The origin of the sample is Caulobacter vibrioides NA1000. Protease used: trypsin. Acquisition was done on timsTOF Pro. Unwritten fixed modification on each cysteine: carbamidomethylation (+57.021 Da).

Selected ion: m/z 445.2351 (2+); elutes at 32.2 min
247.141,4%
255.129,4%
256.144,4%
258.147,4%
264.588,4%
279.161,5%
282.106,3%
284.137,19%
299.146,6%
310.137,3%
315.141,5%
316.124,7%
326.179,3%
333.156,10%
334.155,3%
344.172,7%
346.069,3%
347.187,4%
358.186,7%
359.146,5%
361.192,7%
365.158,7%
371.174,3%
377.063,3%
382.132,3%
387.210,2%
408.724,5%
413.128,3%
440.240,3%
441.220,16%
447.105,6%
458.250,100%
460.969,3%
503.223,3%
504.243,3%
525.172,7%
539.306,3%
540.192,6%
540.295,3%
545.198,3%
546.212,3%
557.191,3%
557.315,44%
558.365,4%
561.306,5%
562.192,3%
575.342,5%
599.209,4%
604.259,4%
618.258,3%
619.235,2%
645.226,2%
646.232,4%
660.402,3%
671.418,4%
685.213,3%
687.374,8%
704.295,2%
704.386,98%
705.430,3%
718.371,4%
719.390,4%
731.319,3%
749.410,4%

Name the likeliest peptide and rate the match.
GQFVPWR
How sure: good

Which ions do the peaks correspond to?
247.141 int(FV) | 256.144 int(PW-CO) | 279.161 y4 2+ | 284.137 int(PW) | 315.141 b3-H2O | 316.124 b3-NH3 | 333.156 b3 | 344.172 y2-NH3 | 361.192 y2 | 440.240 y3-H2O | 441.220 y3-NH3 | 458.250 y3 | 539.306 y4-H2O | 540.295 y4-NH3 | 557.315 y4 | 704.386 y5

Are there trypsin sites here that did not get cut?
No site was missed.

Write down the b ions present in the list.
b3.